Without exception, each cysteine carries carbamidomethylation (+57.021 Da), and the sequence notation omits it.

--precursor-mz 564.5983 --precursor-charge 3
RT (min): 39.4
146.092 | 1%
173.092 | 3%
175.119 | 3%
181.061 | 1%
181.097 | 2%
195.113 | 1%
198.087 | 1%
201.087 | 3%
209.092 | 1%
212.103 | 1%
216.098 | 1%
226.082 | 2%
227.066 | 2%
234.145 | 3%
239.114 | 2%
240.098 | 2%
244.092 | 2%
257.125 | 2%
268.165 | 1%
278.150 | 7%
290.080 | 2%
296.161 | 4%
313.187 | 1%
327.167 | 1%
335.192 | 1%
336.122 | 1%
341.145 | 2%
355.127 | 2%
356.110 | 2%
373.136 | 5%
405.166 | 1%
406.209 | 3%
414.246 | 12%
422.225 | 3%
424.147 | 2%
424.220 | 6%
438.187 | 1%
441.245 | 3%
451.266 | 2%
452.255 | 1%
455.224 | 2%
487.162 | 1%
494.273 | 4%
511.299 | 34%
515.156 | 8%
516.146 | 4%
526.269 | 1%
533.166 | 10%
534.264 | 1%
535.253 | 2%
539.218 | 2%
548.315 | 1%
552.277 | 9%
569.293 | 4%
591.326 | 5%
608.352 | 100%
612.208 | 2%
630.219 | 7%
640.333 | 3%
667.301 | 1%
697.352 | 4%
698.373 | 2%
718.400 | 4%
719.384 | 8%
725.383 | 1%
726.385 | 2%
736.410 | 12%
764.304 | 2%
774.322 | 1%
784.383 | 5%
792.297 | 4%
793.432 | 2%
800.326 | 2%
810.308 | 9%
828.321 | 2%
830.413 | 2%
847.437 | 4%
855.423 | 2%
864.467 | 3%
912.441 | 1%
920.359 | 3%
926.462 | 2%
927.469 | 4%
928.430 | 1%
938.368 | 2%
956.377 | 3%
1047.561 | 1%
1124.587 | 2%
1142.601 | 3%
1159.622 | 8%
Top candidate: QDECPPTQQPPPAAR, 99%
Formula: C70H110N22O25S
Calculated monoisotopic mass: 1690.7733 Da
Precursor mass error: -0.1 ppm
Matched intensity: 73%
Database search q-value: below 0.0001
From protein: Uncharacterized protein (g.33582, A0A1B6FRK8)
Precursor neutral mass: 1690.773 Da
Residues whose order the peaks leave open: Q1-D2, P6-T7, P12-A14
Labelled peaks: 608.352 (y6), 511.299 (y5), 736.410 (y7), 414.246 (y4), 533.166 (b4), 810.308 (b7-H2O), 552.277 (internal PPTQQ), 719.384 (y7-NH3), 515.156 (b4-H2O), 1159.622 (y11), 630.219 (b5), 278.150 (internal PPT-H2O), 424.220 (y8-NH3 2+), 591.326 (y6-NH3), 373.136 (b3), 847.437 (y8-NH3), 494.273 (y5-NH3), 296.161 (internal PPT), 956.377 (b8), 864.467 (y8), 1142.601 (y11-NH3), 175.119 (y1), 227.066 (b2-NH3), 355.127 (b3-H2O), 800.326 (a7), 356.110 (b3-NH3), 938.368 (b8-H2O), 290.080 (internal EC), 612.208 (b5-H2O), 828.321 (b7), 257.125 (internal QQ), 455.224 (internal PTQQ), 226.082 (b2-H2O), 244.092 (b2), 216.098 (a2), 327.167 (internal PTQ), 195.113 (internal PP)

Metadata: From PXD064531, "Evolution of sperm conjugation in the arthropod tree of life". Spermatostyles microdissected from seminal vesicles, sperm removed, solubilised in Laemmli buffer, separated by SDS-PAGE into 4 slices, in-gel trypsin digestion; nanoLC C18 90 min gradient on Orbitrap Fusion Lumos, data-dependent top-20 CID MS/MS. Conditions of this sample: organism: Cuerna striata; material: spermatostyles (pooled from several males); extract: SDS-PAGE gel slice, in-gel tryptic digest; fraction: gel slice 2. Enzyme: trypsin. The instrument used was Orbitrap Fusion Lumos.